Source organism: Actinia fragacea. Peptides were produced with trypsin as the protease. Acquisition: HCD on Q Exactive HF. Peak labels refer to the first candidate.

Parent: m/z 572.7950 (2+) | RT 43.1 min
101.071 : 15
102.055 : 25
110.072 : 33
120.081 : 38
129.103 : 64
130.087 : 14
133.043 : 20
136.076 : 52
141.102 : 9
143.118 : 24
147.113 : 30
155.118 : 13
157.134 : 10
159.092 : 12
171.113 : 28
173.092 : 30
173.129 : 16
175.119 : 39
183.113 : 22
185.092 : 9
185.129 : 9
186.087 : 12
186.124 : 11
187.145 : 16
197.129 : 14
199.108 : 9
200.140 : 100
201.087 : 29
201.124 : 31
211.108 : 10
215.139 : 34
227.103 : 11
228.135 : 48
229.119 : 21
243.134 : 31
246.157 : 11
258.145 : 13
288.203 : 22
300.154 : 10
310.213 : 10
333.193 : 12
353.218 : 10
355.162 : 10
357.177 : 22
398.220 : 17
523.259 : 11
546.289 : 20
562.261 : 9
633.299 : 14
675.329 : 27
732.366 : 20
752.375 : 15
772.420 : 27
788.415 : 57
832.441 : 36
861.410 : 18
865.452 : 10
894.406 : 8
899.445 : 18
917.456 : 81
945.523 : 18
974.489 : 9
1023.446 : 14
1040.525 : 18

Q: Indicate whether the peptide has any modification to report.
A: No reportable modification.

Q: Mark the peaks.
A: 175.12 [y1 +R], 288.20 [y2 +L], 546.29 [y4 +EE], 675.33 [y5 +E], 788.42 [y6 +L], 917.46 [y7 +E], 228.14 [b2 +NL], 357.18 [b3 +E], 899.45 [y7-H2O], 211.11 [b2-NH3], 200.14 [a2], 102.06 [E immonium]

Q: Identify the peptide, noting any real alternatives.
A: NLELEEELR 99%

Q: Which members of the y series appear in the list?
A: y1, y2, y4, y5, y6 and y7.

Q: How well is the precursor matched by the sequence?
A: The computed m/z is 572.7959; the error is therefore -1.5 ppm.